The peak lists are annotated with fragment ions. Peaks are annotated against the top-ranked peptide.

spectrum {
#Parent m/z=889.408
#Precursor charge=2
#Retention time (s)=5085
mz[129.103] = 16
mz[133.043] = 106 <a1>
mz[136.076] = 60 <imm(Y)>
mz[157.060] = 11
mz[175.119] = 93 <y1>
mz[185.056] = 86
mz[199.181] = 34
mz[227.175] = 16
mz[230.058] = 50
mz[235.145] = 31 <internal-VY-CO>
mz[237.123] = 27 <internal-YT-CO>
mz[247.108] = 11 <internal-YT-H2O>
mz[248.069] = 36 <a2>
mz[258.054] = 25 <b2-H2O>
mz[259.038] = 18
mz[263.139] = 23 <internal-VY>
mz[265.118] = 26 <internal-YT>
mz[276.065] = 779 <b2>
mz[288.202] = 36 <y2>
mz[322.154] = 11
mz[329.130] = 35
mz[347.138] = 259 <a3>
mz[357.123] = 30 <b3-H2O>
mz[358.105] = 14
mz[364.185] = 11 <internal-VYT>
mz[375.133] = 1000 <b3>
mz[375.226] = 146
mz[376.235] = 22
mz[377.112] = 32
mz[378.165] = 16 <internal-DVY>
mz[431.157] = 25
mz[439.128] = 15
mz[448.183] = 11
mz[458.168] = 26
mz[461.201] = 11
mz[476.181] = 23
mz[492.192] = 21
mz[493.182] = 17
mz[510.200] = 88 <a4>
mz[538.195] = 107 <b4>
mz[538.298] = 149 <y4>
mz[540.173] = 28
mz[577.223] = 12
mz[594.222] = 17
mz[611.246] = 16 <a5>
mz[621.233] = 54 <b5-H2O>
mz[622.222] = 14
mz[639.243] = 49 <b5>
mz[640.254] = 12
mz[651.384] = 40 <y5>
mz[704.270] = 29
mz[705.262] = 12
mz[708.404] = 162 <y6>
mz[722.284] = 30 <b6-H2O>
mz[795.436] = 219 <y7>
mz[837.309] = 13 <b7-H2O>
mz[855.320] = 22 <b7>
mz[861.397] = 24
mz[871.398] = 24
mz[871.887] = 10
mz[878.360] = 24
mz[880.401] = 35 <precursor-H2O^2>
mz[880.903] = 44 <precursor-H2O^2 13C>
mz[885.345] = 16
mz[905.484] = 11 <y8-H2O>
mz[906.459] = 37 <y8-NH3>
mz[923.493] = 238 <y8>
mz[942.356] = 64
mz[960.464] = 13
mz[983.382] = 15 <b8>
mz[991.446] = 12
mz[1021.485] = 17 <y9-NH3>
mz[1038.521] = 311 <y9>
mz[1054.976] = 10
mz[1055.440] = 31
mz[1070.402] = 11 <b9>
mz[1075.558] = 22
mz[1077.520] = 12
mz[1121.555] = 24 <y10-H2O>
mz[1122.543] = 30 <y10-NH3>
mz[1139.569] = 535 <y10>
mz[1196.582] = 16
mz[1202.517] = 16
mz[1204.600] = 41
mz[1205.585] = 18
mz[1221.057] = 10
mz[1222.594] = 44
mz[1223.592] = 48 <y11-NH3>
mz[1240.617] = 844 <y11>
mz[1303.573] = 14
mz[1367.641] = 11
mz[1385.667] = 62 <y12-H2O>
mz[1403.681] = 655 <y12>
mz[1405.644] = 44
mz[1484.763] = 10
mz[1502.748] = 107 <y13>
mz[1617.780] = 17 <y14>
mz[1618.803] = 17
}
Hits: {"C(cam)DVYTTDQSGLYSLR": "confident, 99%"}
Modifications: carbamidomethylation on C1
Molecular formula: C75H116N20O28S
Calculated monoisotopic mass: 1776.7989 Da
Share of listed intensity explained: 84%
Bonds covered: 13 of 14
Precursor neutral mass: 1776.801 Da
Residues whose order the peaks leave open: Y12-S13

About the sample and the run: The peptides result from digestion with trypsin. Note that the data were acquired on Orbitrap Exploris 480 with HCD fragmentation.